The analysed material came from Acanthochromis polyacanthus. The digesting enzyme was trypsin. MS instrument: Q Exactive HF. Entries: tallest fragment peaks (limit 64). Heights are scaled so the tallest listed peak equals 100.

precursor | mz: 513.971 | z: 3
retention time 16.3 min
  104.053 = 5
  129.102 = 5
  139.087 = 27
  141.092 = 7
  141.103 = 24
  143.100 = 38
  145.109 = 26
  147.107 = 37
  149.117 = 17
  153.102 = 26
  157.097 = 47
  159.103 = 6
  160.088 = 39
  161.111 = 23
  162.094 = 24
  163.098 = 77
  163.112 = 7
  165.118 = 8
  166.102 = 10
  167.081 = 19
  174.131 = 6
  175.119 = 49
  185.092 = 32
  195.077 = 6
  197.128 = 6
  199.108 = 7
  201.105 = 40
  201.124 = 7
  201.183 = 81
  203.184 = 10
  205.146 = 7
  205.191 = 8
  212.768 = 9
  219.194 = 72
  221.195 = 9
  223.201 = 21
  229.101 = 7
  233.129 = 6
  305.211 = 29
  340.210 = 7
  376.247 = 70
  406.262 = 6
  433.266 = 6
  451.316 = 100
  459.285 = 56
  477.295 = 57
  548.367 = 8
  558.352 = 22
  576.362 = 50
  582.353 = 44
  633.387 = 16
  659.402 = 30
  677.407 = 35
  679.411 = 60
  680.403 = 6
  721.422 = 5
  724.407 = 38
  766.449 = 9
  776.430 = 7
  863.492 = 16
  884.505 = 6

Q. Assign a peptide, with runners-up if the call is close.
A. [iTRAQ8plex]-ATVTPSPMK[iTRAQ8plex] (confidence 99%)

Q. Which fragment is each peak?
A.
ion	m/z
imm M	104.053
cleaved tag	305.211
y3^2	340.210
b1	376.247
y1	451.316
b2-H2O	459.285
b2	477.295
a3	548.367
b3-H2O	558.352
b3	576.362
y2	582.353
b4-H2O	659.402
b4	677.407
y3	679.411
y4	766.449
y5	863.492

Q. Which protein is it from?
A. Nuclear casein kinase and cyclin-dependent kinase substrate 1a (A0A3Q1G2D3), residues 219 to 227.

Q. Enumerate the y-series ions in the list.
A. y1, y2, y3, y4 and y5.

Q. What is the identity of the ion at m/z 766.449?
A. mz=766.449; ion=y4; description=the last 4 residues (SPMK), charge 1+

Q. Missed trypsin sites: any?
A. Missed cleavages: none.